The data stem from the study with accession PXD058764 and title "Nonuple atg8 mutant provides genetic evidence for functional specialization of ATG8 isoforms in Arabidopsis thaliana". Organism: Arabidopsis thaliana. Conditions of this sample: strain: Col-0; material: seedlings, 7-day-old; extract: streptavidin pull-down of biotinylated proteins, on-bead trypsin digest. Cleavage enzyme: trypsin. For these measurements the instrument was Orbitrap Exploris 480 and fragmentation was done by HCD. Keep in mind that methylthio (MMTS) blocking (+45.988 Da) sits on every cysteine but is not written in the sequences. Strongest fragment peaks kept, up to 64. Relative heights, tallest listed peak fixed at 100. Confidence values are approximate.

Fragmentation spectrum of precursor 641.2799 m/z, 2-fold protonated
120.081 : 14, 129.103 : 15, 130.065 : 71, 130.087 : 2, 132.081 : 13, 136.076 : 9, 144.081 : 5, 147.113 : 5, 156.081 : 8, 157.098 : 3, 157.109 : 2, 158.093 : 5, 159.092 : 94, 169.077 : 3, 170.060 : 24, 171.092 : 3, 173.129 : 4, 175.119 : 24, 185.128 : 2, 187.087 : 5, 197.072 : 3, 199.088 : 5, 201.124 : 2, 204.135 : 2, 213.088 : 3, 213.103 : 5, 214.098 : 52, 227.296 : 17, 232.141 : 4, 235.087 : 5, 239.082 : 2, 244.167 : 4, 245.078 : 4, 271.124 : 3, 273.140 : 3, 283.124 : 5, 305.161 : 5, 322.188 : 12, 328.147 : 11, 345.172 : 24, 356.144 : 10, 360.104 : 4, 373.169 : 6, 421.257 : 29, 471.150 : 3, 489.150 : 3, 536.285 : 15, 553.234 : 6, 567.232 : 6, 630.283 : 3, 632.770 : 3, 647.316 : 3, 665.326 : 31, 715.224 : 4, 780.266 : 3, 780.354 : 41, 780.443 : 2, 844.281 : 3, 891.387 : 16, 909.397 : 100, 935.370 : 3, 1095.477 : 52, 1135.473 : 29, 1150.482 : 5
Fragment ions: {"y(7)": 909.397, "Imm-W": 159.092, "y(8)": 1095.477, "y(6)": 780.354, "y(5)": 665.326, "y(3)": 421.257, "y(1)": 175.119, "a(2)": 345.172, "y(7)-H2O": 891.387, "y(4)": 536.285, "Imm-F": 120.081, "y(2)": 322.188, "b(2)": 373.169, "y(2)-NH3": 305.161, "y(1)-NH3": 158.093, "int DED": 360.104, "int ED": 245.078, "y(5)-H2O": 647.316, "precursor-NH3^2+": 632.770, "int EDED": 489.150, "y(1)-H2O": 157.109}
Assignment: WWEDEDVFR, confident, 99%
Modifications: none; Elemental formula: C60H76N14O18; Calculated mass: 1280.5462 Da; Share of listed intensity explained: 57%; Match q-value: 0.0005